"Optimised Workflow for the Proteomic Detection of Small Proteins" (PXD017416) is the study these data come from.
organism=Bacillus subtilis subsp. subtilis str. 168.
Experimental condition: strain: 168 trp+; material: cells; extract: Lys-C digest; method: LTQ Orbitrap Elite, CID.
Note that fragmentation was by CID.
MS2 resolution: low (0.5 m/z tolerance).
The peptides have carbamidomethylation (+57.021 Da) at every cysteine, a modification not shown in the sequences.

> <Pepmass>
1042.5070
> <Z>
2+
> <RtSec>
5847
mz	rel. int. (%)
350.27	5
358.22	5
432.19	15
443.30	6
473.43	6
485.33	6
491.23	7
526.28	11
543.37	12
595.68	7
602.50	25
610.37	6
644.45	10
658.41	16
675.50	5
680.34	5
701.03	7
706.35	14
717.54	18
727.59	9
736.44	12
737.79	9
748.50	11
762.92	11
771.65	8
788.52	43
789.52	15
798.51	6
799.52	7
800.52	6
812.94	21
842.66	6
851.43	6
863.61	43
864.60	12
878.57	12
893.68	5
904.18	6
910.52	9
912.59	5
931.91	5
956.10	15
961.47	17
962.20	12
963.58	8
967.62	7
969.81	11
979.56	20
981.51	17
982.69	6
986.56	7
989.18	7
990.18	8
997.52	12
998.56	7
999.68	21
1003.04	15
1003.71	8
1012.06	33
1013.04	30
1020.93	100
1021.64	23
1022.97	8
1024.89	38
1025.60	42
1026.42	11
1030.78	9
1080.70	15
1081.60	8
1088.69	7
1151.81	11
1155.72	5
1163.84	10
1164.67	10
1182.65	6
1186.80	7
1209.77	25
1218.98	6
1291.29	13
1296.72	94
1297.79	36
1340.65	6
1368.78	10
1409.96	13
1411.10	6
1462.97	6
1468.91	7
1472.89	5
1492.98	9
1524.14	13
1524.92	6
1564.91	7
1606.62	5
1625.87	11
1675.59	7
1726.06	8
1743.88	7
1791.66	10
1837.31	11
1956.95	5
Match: (+43.01)-TVDTTNISETDFDEVVKK [leaning, 80%]
Measured neutral mass: 2082.999 Da
Ion assignments: 443.30 [b4-NH3]; 473.43 [y4]; 543.37 [b5-H2O]; 602.50 [y5]; 658.41 [b6-NH3]; 675.50 [b6]; 717.54 [y6]; 788.52 [b7]; 789.52 [b7+i]; 812.94 [y14(2+)]; 863.61 [y15(2+)]; 864.60 [y7]; 969.81 [b17(2+)]; 979.56 [y8]; 986.56 [b9-H2O]; 1080.70 [y9]; 1081.60 [y9+i]; 1088.69 [b10-NH3]; 1209.77 [y10]; 1296.72 [y11]; 1297.79 [y11+i]; 1409.96 [y12]; 1411.10 [y12+i]; 1726.06 [y15]